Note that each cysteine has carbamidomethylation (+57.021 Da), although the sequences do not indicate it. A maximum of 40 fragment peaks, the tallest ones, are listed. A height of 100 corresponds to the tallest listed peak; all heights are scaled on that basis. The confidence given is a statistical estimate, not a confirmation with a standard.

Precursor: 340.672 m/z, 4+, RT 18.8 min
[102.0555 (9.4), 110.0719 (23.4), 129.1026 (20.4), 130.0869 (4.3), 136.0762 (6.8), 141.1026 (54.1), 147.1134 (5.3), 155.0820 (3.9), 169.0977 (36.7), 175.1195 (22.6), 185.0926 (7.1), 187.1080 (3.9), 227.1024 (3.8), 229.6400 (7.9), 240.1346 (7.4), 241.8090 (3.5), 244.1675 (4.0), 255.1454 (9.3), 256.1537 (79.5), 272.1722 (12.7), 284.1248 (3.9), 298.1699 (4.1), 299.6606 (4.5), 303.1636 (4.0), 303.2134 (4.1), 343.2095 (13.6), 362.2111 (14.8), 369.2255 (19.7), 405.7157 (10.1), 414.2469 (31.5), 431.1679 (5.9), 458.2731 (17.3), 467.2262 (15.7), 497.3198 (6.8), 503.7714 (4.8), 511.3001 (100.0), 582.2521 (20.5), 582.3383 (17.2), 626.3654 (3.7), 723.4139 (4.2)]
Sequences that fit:
* DTHPGEPEKPPR: near certain
Molecular formula: C58H90N18O20 | Theoretical neutral mass: 1358.6579 Da | Explained intensity: 21% | Taxon: Mus musculus | Neutral mass: 1358.659 Da | Order not fixed by the main ion series: D1-H3, P4-E6
Ions assigned:
  175.1195 y1
  272.1722 y2
  369.2255 y3
  497.3198 y4
  626.3654 y5
  723.4139 y6
  362.2111 y6^2
  241.8090 y6^3
  503.7714 y9^2
  255.1454 y2-17
  102.0555 imm(E)
  110.0719 imm(H)

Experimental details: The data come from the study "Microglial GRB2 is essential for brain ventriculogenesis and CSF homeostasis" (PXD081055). Sample organism: Mus musculus. Experimental condition: material: whole brain; genotype: wild type (Grb2 fl/fl control). The proteins were cleaved with trypsin. MS/MS on Q Exactive Plus, fragmentation by HCD.